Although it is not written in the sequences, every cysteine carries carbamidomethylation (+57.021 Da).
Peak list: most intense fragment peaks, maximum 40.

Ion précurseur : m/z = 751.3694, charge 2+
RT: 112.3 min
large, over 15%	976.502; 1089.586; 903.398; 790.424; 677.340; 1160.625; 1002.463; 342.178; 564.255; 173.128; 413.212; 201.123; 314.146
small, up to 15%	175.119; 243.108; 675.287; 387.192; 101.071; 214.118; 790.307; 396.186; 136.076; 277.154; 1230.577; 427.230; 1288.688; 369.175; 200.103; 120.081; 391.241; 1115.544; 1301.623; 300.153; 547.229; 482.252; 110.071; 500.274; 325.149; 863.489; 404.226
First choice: SLADLVLDQCPDR - 0.99
Calculated mass: 1500.7242 Da; Mass error: +0.0 ppm; Share of listed intensity explained: 32%; Bond coverage: 10 of 12; Source protein: NACHT, LRR and PYD domains-containing protein 6 (Nlrp6, Q91WS2); Residues: 246-258; Species: Mus musculus; Measured neutral mass: 1500.724 Da
Marked peaks: 175.119 (y_1) | 547.229 (y_4) | 675.287 (y_5) | 790.307 (y_6) | 903.398 (y_7) | 1002.463 (y_8) | 1230.577 (y_10) | 1301.623 (y_11) | 201.123 (b_2) | 387.192 (b_4) | 500.274 (b_5) | 1115.544 (b_10) | 369.175 (b_4-H2O) | 173.128 (a_2) | 300.153 (int. LAD) | 101.071 (imm. Q)
Likely also present: VNQAIWLLCTGAR (2+), giving 214.118 (b_2) | 342.178 (b_3) | 404.226 (y_4) | 413.212 (b_4) | 564.255 (y_5) | 677.340 (y_6) | 790.424 (y_7) | 976.502 (y_8) | 1089.586 (y_9) | 1160.625 (y_10) | 1288.688 (y_11)

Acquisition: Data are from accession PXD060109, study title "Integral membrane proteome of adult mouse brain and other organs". The biological material was derived from Mus musculus. Sample conditions: genotype: wild type; material: intestine; extract: integral membrane fraction (carbonate-extracted); time: adult. Proteolysis was carried out with trypsin.